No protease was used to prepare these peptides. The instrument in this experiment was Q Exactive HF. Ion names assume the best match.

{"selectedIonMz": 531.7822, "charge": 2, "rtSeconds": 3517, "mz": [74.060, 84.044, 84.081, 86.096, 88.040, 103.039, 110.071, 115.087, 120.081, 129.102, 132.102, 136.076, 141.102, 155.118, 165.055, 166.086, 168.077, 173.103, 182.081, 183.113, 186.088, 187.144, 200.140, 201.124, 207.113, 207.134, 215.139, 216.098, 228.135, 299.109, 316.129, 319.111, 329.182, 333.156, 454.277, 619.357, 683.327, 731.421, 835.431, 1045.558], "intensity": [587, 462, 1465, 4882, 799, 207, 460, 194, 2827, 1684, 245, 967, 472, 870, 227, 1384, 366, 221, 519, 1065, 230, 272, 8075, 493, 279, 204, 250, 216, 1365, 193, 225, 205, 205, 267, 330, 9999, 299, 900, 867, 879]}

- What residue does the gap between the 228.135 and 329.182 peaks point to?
  The gap comes to 101.047. The residue that fits is threonine (T), residue mass 101.048.

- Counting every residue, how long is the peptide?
  9 residues in total.

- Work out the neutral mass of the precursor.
  1061.550 Da. Working: subtract the proton mass 1.00728 from the m/z, then multiply by 2.

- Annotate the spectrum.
  166.086 [y1 +F], 619.357 [y5], 835.431 [y7 +TD], 228.135 [b2 +NI], 329.182 [b3 +T], 200.140 [a2], 183.113 [int TV-H2O], 187.144 [int IT-CO], 201.124 [int TV], 215.139 [int IT], 454.277 [int PRTV], 74.060 [imm(T)], 86.096 [imm(L/I)], 88.040 [imm(D)], 120.081 [imm(F)]

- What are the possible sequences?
  * NITDPRTVF (confidence 0.90)

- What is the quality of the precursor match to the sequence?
  By calculation the m/z is 531.7826, which means an error of -0.7 ppm.

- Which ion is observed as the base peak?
  Peak at m/z 619.357, assigned y5: the last 5 residues (PRTVF), charge 1+.

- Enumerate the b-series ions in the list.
  b2 and b3.